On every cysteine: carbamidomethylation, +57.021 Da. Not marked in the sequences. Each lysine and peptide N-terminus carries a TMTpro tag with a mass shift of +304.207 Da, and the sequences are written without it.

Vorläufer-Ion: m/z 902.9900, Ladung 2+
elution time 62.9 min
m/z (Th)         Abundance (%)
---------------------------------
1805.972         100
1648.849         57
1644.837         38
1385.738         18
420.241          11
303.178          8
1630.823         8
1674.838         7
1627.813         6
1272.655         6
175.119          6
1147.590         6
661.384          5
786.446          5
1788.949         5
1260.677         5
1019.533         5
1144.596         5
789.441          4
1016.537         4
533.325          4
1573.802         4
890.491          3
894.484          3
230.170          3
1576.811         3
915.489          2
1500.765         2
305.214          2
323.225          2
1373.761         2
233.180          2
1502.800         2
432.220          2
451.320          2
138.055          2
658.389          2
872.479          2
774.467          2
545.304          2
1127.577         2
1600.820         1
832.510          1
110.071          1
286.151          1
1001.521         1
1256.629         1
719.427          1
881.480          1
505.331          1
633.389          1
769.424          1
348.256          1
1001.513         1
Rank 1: DIQQTEQLIEQR
Posterior probability: 0.99
Calculated mass: 1803.9651 Da
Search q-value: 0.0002
Protein: Spectrin repeat containing nuclear envelope protein 1 (Syne1, A0ABK0LEP2)
Protein positions: 4098-4109
Protein's organism: Rattus norvegicus
Precursor neutral mass: 1803.965 Da
Peak identities: 175.119 -> y1; 303.178 -> y2; 432.220 -> y3; 545.304 -> y4; 658.389 -> y5; 786.446 -> y6; 915.489 -> y7; 1016.537 -> y8; 1144.596 -> y9; 1272.655 -> y10; 1385.738 -> y11; 420.241 -> b1; 533.325 -> b2; 661.384 -> b3; 789.441 -> b4; 890.491 -> b5; 1019.533 -> b6; 1147.590 -> b7; 1260.677 -> b8; 1373.761 -> b9; 1502.800 -> b10; 286.151 -> y2-NH3; 769.424 -> y6-NH3; 1127.577 -> y9-NH3; 872.479 -> b5-H2O; 1001.521 -> b6-H2O; 505.331 -> a2; 633.389 -> a3; 894.484 -> precursor-NH3 2+; 305.214 -> tag ion

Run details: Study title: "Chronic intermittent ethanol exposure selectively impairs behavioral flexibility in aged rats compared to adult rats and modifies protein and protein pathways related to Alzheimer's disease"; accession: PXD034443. The sample originates from Rattus norvegicus. Conditions of this sample: material: hippocampus; time: aged (70 weeks old at start); tmt mix: ethanol gavage and water gavage rats; fraction: 11. Protease used: trypsin. Spectrometer: Q Exactive HF.